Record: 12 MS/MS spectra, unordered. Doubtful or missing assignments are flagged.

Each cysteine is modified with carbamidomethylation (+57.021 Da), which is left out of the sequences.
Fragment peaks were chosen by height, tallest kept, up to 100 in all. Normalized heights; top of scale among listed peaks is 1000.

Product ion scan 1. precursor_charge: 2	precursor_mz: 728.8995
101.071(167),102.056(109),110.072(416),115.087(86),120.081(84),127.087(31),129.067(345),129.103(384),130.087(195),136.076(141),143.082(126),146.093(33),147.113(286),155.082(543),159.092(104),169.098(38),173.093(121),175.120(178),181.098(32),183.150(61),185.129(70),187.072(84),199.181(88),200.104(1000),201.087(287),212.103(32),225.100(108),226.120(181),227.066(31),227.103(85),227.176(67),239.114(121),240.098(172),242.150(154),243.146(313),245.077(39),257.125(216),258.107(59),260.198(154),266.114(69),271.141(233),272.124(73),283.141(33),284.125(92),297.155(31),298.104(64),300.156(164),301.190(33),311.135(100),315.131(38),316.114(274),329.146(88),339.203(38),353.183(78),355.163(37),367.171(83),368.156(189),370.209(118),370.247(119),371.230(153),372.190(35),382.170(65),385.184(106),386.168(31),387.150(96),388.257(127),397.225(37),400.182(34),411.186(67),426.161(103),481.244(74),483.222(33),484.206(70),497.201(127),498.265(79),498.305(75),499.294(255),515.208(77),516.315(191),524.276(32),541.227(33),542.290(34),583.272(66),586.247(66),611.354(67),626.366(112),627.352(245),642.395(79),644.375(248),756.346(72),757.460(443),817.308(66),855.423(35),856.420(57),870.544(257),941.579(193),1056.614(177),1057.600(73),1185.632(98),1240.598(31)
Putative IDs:
#1 AGAAEDALLQQQIK at M+1 (highly likely, 90%)
Identified fragments:
m/z 200.104: b3
m/z 757.460: y6
m/z 129.103: y1-H2O
m/z 129.067: b2
m/z 243.146: a4
m/z 147.113: y1
m/z 316.114: internal AED
m/z 870.544: y7
m/z 499.294: y4-NH3
m/z 644.375: y5
m/z 627.352: y5-NH3
m/z 271.141: b4
m/z 130.087: y1-NH3
m/z 941.579: y8
m/z 516.315: y4
m/z 1056.614: y9
m/z 101.071: a2
m/z 300.156: internal DAL
m/z 260.198: y2
m/z 371.230: y3-NH3
m/z 388.257: y3
m/z 497.201: b6-H2O
m/z 370.247: y3-H2O
m/z 370.209: internal LQQ
m/z 102.056: immonium E
m/z 385.184: internal QQQ
m/z 387.150: internal AAED
m/z 329.146: internal GAAE
m/z 498.265: internal LQQQ
m/z 515.208: b6
m/z 498.305: y4-H2O
m/z 272.124: internal AAE
m/z 586.247: b7
m/z 382.170: b5-H2O
m/z 298.104: internal AED-H2O
m/z 372.190: a5
m/z 400.182: b5

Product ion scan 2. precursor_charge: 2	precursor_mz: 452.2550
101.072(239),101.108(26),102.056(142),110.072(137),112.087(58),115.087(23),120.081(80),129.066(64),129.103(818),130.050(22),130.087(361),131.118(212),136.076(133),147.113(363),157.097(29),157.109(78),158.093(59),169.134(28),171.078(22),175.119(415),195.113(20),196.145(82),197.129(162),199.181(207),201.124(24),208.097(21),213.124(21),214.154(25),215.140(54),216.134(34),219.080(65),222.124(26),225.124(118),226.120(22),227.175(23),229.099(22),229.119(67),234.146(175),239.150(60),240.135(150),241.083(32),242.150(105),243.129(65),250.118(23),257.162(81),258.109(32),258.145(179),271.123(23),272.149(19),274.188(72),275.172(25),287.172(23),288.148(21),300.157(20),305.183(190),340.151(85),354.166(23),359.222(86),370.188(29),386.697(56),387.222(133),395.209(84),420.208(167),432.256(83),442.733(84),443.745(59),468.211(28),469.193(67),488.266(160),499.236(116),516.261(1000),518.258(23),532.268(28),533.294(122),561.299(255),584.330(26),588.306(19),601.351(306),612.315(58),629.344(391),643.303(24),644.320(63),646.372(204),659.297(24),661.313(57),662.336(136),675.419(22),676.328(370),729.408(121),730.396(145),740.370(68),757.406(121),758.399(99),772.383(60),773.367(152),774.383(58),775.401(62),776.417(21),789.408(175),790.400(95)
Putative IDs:
#1 RMVELQK (highly likely, 85%)
Identified fragments:
m/z 516.261: b4
m/z 129.103: y1-H2O
m/z 629.344: b5
m/z 147.113: y1
m/z 130.087: y1-NH3
m/z 601.351: a5
m/z 101.072: immonium Q
m/z 258.145: y2-NH3
m/z 488.266: a4
m/z 102.056: immonium E
m/z 387.222: b3
m/z 729.408: y6-H2O
m/z 757.406: b6
m/z 499.236: b4-NH3
m/z 359.222: a3
m/z 257.162: y2-H2O
m/z 740.370: b6-NH3
m/z 443.745: precursor-NH3²⁺
m/z 112.087: immonium R-NH3
m/z 612.315: b5-NH3
m/z 370.188: b3-NH3
m/z 101.108: immonium K
m/z 275.172: y2
m/z 271.123: b2-NH3
m/z 250.118: b4-NH3²⁺
m/z 288.148: b2

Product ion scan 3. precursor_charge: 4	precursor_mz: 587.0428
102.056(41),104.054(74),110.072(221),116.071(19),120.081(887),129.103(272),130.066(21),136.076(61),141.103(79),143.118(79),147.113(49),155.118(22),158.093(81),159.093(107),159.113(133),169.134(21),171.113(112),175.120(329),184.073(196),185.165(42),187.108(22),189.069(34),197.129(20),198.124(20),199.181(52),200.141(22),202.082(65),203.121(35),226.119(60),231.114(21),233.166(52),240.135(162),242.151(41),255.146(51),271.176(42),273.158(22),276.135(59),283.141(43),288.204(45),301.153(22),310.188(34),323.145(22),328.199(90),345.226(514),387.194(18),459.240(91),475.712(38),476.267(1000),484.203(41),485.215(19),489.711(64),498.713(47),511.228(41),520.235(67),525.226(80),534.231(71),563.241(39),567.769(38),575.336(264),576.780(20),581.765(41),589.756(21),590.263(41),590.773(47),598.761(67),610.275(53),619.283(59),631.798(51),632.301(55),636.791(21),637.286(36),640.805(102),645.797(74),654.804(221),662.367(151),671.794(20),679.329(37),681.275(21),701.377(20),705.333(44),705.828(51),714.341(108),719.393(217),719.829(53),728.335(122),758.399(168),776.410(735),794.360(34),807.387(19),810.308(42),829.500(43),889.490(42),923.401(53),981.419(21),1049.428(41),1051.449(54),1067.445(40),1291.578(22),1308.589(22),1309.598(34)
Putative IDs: no confident match

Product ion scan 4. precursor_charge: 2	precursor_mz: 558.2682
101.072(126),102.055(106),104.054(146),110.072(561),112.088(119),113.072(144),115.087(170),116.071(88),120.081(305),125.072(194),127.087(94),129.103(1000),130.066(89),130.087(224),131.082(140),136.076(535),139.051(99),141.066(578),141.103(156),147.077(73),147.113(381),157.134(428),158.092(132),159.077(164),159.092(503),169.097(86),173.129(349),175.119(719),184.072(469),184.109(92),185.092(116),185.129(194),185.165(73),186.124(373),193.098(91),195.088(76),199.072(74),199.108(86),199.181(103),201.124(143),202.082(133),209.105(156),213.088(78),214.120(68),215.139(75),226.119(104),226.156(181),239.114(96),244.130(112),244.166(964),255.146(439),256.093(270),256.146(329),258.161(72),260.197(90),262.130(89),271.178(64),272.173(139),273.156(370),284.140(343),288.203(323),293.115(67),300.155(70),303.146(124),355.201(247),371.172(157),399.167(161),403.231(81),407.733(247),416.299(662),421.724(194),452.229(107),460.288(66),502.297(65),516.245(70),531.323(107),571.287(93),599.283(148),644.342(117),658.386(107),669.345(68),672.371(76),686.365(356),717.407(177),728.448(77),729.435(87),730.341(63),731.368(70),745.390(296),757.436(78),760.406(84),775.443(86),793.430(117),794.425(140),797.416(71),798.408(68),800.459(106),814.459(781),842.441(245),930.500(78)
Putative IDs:
#1 GTDPWSVEPK (more likely than not, 80%)
Identified fragments:
m/z 129.103: y1-H2O
m/z 244.166: y2
m/z 141.066: b2-H2O
m/z 159.092: immonium W
m/z 147.113: y1
m/z 745.390: y6
m/z 256.093: b3-H2O
m/z 355.201: y3-H2O
m/z 842.441: y7
m/z 130.087: y1-NH3
m/z 421.724: y7²⁺
m/z 226.156: y2-H2O
m/z 159.077: b2
m/z 399.167: internal DPW
m/z 371.172: internal PWS
m/z 599.283: internal PWSVE
m/z 131.082: a2
m/z 102.055: immonium E

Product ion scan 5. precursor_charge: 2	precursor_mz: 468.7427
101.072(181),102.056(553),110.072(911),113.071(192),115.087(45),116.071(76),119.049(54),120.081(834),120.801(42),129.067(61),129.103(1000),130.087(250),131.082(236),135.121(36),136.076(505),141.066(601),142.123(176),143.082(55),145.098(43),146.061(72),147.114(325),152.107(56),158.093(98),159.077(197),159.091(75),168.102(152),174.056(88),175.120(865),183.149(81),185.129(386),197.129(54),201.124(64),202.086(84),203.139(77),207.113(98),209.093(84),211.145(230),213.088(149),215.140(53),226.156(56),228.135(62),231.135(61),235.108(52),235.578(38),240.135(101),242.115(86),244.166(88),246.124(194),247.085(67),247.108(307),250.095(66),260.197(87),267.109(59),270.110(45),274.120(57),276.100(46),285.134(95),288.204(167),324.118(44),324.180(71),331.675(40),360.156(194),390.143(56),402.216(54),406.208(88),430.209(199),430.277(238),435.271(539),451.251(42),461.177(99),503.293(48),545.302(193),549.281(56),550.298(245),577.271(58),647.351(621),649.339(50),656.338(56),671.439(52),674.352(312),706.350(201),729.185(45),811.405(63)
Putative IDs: not identified

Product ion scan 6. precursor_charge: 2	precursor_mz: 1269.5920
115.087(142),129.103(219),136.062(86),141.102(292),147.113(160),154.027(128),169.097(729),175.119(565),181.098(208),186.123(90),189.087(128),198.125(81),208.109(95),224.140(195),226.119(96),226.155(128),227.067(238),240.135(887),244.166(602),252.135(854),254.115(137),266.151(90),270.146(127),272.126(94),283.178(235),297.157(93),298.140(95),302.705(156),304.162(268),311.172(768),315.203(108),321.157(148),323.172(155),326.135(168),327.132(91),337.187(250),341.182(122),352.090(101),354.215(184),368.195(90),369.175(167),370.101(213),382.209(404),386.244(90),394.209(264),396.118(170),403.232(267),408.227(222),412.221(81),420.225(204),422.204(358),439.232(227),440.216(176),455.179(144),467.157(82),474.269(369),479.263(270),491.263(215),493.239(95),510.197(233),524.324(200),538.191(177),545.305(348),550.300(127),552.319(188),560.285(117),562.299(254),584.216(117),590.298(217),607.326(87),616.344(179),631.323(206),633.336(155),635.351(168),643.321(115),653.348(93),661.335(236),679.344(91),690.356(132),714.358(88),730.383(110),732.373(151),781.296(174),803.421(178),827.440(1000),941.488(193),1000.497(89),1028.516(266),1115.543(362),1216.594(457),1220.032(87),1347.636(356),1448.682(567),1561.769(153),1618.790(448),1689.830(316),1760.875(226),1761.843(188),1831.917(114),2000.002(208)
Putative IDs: unknown

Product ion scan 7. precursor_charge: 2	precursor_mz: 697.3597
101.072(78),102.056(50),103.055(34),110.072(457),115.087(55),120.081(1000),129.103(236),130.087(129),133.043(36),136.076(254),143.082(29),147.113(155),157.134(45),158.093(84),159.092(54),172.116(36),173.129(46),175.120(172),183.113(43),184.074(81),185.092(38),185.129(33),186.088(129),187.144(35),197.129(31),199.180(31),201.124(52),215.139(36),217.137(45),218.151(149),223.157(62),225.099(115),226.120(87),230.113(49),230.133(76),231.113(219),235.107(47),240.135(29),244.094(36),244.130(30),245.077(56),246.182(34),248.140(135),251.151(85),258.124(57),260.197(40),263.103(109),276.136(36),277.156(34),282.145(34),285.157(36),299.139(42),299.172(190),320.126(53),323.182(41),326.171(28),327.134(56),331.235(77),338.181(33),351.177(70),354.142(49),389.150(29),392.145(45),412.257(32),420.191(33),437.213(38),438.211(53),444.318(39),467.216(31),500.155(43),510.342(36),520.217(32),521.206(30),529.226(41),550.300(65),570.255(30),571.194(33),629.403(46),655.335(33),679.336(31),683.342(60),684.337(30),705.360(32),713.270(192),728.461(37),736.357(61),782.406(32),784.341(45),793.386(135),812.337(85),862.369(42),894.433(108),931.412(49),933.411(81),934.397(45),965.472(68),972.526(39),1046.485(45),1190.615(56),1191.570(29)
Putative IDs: not identified

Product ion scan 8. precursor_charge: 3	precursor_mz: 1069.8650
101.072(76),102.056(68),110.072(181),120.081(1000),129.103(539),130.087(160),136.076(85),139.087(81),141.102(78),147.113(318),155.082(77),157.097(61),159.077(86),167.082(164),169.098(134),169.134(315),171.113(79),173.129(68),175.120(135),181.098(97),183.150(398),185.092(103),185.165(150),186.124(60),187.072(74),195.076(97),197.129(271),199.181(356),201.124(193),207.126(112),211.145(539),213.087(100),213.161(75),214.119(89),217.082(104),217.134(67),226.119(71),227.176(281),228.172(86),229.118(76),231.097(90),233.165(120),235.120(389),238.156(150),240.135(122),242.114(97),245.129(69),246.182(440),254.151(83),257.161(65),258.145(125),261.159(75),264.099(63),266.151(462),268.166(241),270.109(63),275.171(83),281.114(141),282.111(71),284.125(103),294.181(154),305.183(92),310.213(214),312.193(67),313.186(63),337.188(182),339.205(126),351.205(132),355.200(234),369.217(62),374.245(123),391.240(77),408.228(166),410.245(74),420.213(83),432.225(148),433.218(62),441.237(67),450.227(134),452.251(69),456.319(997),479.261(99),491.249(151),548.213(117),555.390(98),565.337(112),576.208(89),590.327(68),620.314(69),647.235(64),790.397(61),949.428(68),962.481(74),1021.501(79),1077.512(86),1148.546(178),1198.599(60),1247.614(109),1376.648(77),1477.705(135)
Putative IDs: no peptide assigned

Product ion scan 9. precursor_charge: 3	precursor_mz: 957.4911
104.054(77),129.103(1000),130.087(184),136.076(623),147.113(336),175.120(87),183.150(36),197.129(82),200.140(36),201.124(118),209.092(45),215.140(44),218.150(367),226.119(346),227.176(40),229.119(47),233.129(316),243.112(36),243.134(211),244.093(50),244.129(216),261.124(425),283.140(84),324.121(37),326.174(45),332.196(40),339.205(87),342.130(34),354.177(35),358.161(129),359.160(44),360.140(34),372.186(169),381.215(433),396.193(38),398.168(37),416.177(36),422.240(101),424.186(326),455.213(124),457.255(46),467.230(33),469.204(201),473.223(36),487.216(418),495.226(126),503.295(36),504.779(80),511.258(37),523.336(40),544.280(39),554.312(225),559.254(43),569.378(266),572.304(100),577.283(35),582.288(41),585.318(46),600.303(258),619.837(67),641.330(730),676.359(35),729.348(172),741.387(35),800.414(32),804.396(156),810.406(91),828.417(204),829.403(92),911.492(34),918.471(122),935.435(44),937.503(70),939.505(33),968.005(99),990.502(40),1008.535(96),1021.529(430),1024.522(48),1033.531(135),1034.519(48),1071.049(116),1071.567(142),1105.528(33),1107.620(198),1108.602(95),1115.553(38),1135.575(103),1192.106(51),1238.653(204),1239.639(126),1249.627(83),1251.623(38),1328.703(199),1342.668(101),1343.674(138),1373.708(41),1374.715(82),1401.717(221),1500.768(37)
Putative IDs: unidentified

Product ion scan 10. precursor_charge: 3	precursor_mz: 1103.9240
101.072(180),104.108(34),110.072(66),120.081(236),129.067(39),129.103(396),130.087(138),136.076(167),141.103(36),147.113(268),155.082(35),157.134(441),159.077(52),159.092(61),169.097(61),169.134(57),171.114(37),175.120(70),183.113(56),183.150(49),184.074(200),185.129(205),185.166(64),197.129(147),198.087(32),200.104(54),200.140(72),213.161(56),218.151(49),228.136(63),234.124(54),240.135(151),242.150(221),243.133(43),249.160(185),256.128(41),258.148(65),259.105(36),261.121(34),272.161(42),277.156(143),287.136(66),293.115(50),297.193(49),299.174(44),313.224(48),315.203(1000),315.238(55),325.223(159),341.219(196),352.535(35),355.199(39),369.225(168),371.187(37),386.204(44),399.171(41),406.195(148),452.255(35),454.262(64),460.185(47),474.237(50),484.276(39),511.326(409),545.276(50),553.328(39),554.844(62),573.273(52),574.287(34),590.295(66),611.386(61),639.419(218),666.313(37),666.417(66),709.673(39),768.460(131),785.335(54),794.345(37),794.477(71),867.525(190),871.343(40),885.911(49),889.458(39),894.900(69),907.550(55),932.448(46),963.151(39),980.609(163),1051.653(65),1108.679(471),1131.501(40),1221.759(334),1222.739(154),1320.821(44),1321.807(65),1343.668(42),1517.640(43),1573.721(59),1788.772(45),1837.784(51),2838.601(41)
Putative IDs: unassigned

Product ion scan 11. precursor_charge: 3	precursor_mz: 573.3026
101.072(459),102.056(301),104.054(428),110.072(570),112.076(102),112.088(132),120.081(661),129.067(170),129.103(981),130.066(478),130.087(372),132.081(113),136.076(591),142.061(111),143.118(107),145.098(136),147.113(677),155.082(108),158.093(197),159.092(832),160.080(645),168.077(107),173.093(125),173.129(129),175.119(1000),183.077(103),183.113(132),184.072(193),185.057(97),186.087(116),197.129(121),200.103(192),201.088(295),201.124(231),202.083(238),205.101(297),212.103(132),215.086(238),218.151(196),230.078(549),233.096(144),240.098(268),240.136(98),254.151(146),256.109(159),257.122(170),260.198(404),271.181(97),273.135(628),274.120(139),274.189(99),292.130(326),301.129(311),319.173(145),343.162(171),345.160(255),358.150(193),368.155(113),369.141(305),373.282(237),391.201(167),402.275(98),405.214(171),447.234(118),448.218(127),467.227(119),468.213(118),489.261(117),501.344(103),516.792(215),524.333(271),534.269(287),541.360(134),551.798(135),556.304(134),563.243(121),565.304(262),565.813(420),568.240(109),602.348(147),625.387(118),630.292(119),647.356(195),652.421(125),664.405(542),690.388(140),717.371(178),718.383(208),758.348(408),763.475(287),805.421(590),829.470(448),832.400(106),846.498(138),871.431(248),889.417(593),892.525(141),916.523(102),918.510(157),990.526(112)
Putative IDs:
#1 MTAQQLETYHLAIAK (more likely than not, 75%)
Identified fragments:
m/z 129.103: y1-H2O
m/z 147.113: y1
m/z 136.076: immonium Y
m/z 110.072: immonium H
m/z 101.072: immonium Q
m/z 104.054: immonium M
m/z 130.087: y1-NH3
m/z 102.056: immonium E
m/z 205.101: a2
m/z 215.086: b2-H2O
m/z 201.124: y2-NH3
m/z 218.151: y2
m/z 233.096: b2
m/z 652.421: y6
m/z 916.523: y8
m/z 402.275: y4

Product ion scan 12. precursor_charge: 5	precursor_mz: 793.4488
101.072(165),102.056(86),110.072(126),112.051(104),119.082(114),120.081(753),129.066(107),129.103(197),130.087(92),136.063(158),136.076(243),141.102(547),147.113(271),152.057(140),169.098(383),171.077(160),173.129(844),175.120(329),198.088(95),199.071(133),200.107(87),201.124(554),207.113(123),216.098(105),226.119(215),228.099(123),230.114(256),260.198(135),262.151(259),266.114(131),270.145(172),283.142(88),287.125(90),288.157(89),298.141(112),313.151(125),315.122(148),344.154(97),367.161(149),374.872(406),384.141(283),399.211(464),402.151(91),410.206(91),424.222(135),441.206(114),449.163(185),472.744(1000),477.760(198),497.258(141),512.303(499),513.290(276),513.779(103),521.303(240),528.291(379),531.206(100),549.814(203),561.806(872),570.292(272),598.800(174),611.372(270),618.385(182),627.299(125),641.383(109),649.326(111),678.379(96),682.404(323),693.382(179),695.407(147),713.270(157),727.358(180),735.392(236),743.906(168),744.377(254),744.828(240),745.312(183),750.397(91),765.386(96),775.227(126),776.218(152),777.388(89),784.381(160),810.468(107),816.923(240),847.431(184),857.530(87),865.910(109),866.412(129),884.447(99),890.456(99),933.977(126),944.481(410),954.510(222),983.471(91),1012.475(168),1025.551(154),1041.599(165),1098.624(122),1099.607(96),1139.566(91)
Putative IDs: no reliable match

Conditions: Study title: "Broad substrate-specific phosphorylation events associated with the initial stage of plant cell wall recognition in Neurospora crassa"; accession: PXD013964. Taxonomy: Neurospora crassa. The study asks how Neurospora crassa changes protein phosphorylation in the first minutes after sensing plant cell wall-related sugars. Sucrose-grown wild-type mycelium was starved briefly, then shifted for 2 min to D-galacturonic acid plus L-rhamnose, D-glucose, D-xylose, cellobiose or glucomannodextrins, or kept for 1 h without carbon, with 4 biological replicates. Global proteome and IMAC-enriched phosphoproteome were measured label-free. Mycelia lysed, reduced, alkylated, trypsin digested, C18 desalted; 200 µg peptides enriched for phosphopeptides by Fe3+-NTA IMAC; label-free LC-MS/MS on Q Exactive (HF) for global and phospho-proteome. Peptides were produced with trypsin as the protease.